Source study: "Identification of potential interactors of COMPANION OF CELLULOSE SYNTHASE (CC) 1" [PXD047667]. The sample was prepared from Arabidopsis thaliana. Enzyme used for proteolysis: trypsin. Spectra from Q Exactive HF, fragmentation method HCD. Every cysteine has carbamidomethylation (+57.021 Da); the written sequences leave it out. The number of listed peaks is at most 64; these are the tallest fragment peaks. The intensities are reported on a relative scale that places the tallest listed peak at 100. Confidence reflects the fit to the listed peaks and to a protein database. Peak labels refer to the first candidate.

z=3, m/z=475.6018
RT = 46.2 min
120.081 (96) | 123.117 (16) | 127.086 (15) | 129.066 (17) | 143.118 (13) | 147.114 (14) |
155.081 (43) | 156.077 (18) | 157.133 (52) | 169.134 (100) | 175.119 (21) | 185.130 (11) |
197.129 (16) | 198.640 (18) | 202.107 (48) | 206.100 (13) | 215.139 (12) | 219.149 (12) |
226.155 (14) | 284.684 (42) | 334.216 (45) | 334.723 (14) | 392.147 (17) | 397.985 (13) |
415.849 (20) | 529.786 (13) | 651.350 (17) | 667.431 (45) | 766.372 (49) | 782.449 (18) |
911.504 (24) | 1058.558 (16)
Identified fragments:
120.081,imm(F)
143.118,a2
147.114,y1
226.155,y2-H2O
334.216,y6²⁺
392.147,internal-FED
529.786,y9²⁺
667.431,y6
782.449,y7
911.504,y8
1058.558,y9
Proposed peptide: LGPVFEDLRGPPK 90%
Calculated mass: 1423.7823 Da | Mass error: +0.9 ppm | Matched intensity: 36% | Bond coverage: 5 of 12 | Residues whose order the peaks leave open: L1-V4, L8-P12